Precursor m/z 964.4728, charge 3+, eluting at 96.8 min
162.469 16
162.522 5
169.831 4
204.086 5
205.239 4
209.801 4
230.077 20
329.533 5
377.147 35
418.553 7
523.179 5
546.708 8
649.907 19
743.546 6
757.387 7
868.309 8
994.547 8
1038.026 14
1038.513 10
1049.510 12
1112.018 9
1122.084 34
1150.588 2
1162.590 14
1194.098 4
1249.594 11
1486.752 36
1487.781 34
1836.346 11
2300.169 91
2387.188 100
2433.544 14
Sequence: NDFQSGPTSMIEKPVQIGNQQMGSAVK
Confidence in the match: weak
Ion assignments: 1122.084 y21 2+, 2300.169 y22, 1150.588 y22 2+, 2387.188 y23, 1194.098 y23 2+, 230.077 b2, 377.147 b3

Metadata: Source species: Carassius carassius. The sample: material: brain; extract: phosphopeptides (TiO2 enrichment). Protease for the digest: trypsin. Data acquired on Q Exactive.